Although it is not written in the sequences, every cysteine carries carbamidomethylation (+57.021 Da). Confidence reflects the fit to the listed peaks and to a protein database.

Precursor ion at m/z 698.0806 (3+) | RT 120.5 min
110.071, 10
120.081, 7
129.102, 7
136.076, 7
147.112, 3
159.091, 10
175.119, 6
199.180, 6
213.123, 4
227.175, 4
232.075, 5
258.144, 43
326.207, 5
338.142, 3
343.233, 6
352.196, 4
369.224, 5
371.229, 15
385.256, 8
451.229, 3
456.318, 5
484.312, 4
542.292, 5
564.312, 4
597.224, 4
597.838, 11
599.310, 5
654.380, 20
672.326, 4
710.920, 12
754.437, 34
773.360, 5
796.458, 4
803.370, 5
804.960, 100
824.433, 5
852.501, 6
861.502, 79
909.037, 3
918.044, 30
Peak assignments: y1 = 175.119, y3 = 369.224, y8 = 824.433, y11++ = 597.838, y12++ = 654.380, y13++ = 710.920, y14++ = 754.437, y15++ = 804.960, y16++ = 861.502, y17++ = 918.044, b3 = 258.144, b4 = 371.229, b5 = 484.312, y3-NH3 = 352.196, y16-H2O++ = 852.501, y17-H2O++ = 909.037, a4 = 343.233, a5 = 456.318, internal LL-CO = 199.180, internal LL = 227.175
Best candidate: SGLLLTSILTIRGQAQAPPR
ID confidence: tentative, 50%
Other possibilities: SGLLLTSILTLRGQAQAPPR, tentative, 50%

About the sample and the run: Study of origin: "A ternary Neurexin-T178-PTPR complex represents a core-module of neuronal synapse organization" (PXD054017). Organisms in this study: Mus musculus and Rattus norvegicus. Sample details: material: brain membrane fraction; treatment: none (input membranes); method: Q Exactive HF-X, HCD top25. Digestion of the proteins employed trypsin. How were the ions fragmented? By HCD.